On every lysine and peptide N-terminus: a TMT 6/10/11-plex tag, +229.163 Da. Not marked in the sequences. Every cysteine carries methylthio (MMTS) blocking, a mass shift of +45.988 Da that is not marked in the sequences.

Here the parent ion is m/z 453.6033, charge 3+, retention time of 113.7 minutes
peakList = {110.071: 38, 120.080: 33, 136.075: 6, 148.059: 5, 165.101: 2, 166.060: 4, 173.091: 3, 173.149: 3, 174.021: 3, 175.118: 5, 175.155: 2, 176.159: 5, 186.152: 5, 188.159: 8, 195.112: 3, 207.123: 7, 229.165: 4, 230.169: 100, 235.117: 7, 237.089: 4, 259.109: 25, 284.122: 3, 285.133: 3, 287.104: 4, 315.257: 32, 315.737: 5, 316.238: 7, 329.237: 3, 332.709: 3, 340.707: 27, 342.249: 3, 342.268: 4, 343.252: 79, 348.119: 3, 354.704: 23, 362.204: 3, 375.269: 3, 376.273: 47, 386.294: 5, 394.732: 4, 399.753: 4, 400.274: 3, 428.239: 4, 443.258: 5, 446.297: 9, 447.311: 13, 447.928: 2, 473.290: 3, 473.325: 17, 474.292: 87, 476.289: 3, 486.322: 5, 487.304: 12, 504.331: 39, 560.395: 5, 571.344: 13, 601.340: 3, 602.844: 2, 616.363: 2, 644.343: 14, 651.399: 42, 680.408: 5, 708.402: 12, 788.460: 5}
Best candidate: IMPHFQK
Posterior probability: 0.99
Modified residues: only the fixed ones
Bonds covered: 6 of 6
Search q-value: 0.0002
Assigned peaks:
* 376.273 = y1 +K
* 504.331 = y2 +Q
* 651.399 = y3 +F
* 788.460 = y4 +H
* 394.732 = y4++
* 443.258 = y5++ +P
* 343.252 = b1 +I
* 474.292 = b2 +M
* 571.344 = b3 +P
* 708.402 = b4 +H
* 354.704 = b4++
* 428.239 = b5++ +F
* 486.322 = y2-H2O
* 487.304 = y2-NH3
* 315.257 = a1
* 446.297 = a2
* 680.408 = a4
* 447.928 = precursor-NH3+++
* 207.123 = int. PH-CO
* 235.117 = int. PH
* 285.133 = int. HF
* 110.071 = imm H
* 120.080 = imm F
* 230.169 = cleaved tag

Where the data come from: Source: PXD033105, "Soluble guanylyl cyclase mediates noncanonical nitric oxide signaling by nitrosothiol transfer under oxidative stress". Organisms in this study: Mus musculus and Rattus norvegicus. Digestion: trypsin. What were the spectra measured on? Q Exactive HF.